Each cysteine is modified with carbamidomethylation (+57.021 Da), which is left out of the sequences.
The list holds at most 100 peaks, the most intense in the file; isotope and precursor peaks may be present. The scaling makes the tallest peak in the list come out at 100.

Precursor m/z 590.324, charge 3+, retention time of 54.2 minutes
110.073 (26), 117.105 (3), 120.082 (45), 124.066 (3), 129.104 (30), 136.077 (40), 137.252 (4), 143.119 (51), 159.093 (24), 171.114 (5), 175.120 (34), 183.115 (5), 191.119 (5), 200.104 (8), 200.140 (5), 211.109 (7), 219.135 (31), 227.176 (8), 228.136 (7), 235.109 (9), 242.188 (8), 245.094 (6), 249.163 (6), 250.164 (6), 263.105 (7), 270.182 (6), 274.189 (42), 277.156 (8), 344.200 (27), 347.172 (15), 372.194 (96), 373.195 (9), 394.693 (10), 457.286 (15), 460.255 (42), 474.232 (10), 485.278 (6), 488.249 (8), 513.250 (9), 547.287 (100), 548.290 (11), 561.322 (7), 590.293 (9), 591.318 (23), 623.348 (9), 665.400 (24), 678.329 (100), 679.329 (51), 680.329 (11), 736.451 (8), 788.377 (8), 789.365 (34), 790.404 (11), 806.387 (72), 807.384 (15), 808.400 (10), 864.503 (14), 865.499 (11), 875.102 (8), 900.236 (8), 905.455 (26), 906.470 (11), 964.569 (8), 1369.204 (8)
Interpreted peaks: 120.082: immonium F; 136.077: immonium Y; 175.120: y1; 200.104: internal AQ; 200.140: internal QV-28; 228.136: internal QV; 242.188: b2; 249.163: internal LY-28; 274.189: y2; 277.156: internal LY; 347.172: internal FAQ; 394.693: y7-18^2+; 460.255: y4; 547.287: y5; 548.290: y5 isotope; 665.400: b5; 678.329: y6; 679.329: y6 isotope; 680.329: y6 2nd isotope; 736.451: b6; 788.377: y7-18; 789.365: y7-17; 806.387: y7; 807.384: y7 isotope; 864.503: b7; 865.499: b7 isotope; 905.455: y8
Peptide matches:
- LKLYFAQVQMSGEVR (confidence 0.99)
Mods: none; Monoisotopic mass: 1767.9342 Da; Intensity explained: 59%; Bonds covered: 10 of 14; Taxon: Homo sapiens; Order not fixed by the main ion series: L1-K2, L3-F5, G12-E13

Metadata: The material is from Homo sapiens. Proteolysis was carried out with trypsin. Fragment ions were generated by HCD.